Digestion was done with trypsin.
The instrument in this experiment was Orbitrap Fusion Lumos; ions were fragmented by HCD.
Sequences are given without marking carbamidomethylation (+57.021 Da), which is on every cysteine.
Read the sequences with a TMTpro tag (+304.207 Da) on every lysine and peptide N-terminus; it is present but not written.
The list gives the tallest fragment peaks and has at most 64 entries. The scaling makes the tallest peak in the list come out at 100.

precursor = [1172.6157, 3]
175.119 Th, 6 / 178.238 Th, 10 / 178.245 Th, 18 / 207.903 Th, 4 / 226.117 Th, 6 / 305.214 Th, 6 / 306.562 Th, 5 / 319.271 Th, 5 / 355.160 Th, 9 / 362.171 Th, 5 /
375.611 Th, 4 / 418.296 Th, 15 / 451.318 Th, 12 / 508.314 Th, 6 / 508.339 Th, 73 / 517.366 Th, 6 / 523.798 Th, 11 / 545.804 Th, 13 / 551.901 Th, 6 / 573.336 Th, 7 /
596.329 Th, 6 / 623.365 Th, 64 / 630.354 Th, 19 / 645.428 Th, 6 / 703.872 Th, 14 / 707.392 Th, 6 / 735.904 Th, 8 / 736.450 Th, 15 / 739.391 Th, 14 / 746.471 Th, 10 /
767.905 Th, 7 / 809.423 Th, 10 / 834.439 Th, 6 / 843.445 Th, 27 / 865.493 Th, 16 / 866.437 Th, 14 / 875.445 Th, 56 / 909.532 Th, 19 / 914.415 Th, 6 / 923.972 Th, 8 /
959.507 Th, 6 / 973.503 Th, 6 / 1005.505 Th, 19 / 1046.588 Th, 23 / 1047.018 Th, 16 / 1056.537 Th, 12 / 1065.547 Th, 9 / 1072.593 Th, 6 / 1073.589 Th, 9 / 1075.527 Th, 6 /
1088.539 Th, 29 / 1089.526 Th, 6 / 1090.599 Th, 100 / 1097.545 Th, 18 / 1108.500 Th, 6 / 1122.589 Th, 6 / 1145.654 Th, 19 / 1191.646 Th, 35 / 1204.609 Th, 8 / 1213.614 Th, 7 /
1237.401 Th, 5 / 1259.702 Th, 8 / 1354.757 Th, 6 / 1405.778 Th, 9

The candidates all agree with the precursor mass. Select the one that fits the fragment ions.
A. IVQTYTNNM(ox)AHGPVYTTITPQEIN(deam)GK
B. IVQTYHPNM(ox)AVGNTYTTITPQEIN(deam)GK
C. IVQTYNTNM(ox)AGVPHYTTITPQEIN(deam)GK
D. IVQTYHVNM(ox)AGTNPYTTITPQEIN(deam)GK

Option D, IVQTYHVNM(ox)AGTNPYTTITPQEIN(deam)GK. b and y ions matched: 18 for A, 20 for B, 18 for C and 28 for D.

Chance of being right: 0.99
Labelled peaks: int(PQ) = 226.117, tag ion = 305.214, int(PQE) = 355.160, int(PYT) = 362.171, b1 = 418.296, y1 = 451.318, y2 = 508.339, b2 = 517.366, b6^2+ = 523.798, y7^2+ = 545.804, b7^2+ = 573.336, y8^2+ = 596.329, y3 = 623.365, b8^2+ = 630.354, b3 = 645.428, b9^2+ = 703.872, y4 = 736.450, b10^2+ = 739.391, b4 = 746.471, b11^2+ = 767.905, b12-H2O^2+ = 809.423, y5 = 865.493, b13-H2O^2+ = 866.437, b13^2+ = 875.445, b5 = 909.532, b14^2+ = 923.972, b15^2+ = 1005.505, b6 = 1046.588, b16-H2O^2+ = 1047.018, y7-H2O = 1072.593, y7 = 1090.599, b17-H2O^2+ = 1097.545, b7 = 1145.654, y8 = 1191.646, b19-H2O^2+ = 1204.609, b19^2+ = 1213.614, b8 = 1259.702, y10 = 1405.778